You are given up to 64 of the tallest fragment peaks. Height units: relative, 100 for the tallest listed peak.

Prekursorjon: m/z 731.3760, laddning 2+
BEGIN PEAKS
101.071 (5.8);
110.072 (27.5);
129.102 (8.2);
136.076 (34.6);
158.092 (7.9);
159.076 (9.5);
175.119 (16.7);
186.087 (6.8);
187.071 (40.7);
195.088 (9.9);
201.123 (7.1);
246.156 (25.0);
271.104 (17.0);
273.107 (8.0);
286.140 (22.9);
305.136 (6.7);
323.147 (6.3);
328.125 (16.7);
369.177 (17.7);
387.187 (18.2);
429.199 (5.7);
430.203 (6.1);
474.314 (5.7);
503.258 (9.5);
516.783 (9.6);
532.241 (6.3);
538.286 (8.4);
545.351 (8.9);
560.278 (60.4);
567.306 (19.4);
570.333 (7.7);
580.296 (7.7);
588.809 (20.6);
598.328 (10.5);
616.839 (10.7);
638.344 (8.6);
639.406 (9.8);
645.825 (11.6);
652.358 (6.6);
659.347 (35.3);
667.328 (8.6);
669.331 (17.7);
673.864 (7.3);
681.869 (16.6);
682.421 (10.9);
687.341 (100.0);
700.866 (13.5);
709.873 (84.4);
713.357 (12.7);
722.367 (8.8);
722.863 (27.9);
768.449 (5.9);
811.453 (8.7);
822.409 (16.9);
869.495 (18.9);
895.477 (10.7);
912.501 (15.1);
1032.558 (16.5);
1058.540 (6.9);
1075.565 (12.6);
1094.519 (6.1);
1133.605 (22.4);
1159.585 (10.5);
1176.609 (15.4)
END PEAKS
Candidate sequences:
1) DAVTYTEHAK(carb)RK, fairly high, 90%
PTMs: carbamylation on K10
Monoisotopic mass: 1460.7372 Da
Share of listed intensity explained: 35%
Bond coverage: 8 of 11
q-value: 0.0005
Source protein: Histone H4 (H4C1, P62805)
Order not shown by the fragments: E7-H8, K10-K12
Fragment annotation:
m/z 187.071: b2
m/z 136.076: Imm-Y
m/z 722.863: p-NH3(2+)
m/z 110.072: Imm-H
m/z 286.140: b3
m/z 588.809: y9(2+)
m/z 387.187: b4
m/z 369.177: b4-H2O
m/z 1176.609: y9
m/z 912.501: y7
m/z 1075.565: y8
m/z 895.477: y7-NH3
m/z 1159.585: y9-NH3
m/z 159.076: a2
m/z 545.351: y4
m/z 722.367: p-H2O(2+)
m/z 811.453: y6
m/z 638.344: y10(2+)
m/z 538.286: y8(2+)
m/z 129.102: y1-H2O
m/z 580.296: y9-NH3(2+)
m/z 673.864: y11(2+)
m/z 1058.540: y8-NH3
m/z 532.241: b5-H2O
m/z 474.314: y3

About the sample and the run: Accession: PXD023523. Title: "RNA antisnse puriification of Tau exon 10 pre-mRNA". Species of origin: Homo sapiens. The peptides result from digestion with trypsin. MS/MS on Q Exactive HF, fragmentation by HCD.